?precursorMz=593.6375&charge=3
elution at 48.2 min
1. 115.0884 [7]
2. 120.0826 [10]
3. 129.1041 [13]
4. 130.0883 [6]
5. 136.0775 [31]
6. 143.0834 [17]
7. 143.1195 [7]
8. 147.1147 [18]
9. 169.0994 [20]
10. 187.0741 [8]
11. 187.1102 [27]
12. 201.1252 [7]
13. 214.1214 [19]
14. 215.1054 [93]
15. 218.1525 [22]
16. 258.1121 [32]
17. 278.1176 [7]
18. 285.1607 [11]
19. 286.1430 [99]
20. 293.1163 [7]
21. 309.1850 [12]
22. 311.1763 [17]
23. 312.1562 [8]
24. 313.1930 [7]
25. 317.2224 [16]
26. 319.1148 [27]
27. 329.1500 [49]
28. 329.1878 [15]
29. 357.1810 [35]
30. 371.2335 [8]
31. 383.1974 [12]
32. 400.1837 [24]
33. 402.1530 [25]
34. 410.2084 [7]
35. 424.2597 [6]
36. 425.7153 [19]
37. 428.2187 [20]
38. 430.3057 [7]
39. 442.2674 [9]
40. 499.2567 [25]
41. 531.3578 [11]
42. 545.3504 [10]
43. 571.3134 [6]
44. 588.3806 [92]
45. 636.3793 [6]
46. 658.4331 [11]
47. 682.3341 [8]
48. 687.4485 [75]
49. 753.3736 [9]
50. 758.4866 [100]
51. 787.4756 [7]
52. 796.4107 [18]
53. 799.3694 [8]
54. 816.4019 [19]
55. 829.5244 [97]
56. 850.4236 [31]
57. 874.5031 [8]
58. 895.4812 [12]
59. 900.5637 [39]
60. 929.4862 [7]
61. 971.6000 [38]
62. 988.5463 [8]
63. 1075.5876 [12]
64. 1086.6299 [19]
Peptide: KAIEEMNIPAGEAFMK
Probability: 90%
Mods: none
Intensity explained: 12%
Bonds covered: 7 of 15
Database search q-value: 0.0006
From protein: Probable endonuclease 4 (nfo, A0AAW9K0E1)
Position in protein: 44-59
Residues the ladder does not order: K1-E4, M6-N7, G11-M15
Assignments:
1. 115.0884 [7] = ?
2. 120.0826 [10] = imm F
3. 129.1041 [13] = y1-H2O
4. 130.0883 [6] = y1-NH3
5. 136.0775 [31] = ?
6. 143.0834 [17] = ?
7. 143.1195 [7] = ?
8. 147.1147 [18] = y1
9. 169.0994 [20] = ?
10. 187.0741 [8] = ?
11. 187.1102 [27] = ?
12. 201.1252 [7] = ?
13. 214.1214 [19] = ?
14. 215.1054 [93] = ?
15. 218.1525 [22] = ?
16. 258.1121 [32] = ?
17. 278.1176 [7] = ?
18. 285.1607 [11] = ?
19. 286.1430 [99] = ?
20. 293.1163 [7] = ?
21. 309.1850 [12] = ?
22. 311.1763 [17] = ?
23. 312.1562 [8] = ?
24. 313.1930 [7] = ?
25. 317.2224 [16] = ?
26. 319.1148 [27] = ?
27. 329.1500 [49] = ?
28. 329.1878 [15] = ?
29. 357.1810 [35] = ?
30. 371.2335 [8] = ?
31. 383.1974 [12] = ?
32. 400.1837 [24] = ?
33. 402.1530 [25] = ?
34. 410.2084 [7] = ?
35. 424.2597 [6] = b4-H2O
36. 425.7153 [19] = y8++
37. 428.2187 [20] = ?
38. 430.3057 [7] = ?
39. 442.2674 [9] = b4
40. 499.2567 [25] = ?
41. 531.3578 [11] = ?
42. 545.3504 [10] = ?
43. 571.3134 [6] = b5
44. 588.3806 [92] = ?
45. 636.3793 [6] = ?
46. 658.4331 [11] = ?
47. 682.3341 [8] = y6
48. 687.4485 [75] = ?
49. 753.3736 [9] = y7
50. 758.4866 [100] = ?
51. 787.4756 [7] = ?
52. 796.4107 [18] = ?
53. 799.3694 [8] = b7-NH3
54. 816.4019 [19] = b7
55. 829.5244 [97] = ?
56. 850.4236 [31] = y8
57. 874.5031 [8] = ?
58. 895.4812 [12] = ?
59. 900.5637 [39] = ?
60. 929.4862 [7] = b8
61. 971.6000 [38] = ?
62. 988.5463 [8] = ?
63. 1075.5876 [12] = ?
64. 1086.6299 [19] = ?
Probable co-eluting peptide: VDAAAAVGTLVAK/2 at m/z 593.35, with b2 215.11, y2 218.15, b3 286.14, y3 317.22, b4 357.18, b5 428.22, y4 430.31, b6 499.26, y5 531.36, y6 588.38, y7 687.45, y8 758.49, y9 829.52, y10 900.56, y11 971.60, y12 1086.63

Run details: Conditions of this sample: material: bacterial cells; medium: meat simulation medium; time: exponential growth phase. Enzymatic digestion was performed using trypsin. The spectra come from Q Exactive HF-X, and fragmentation was by HCD.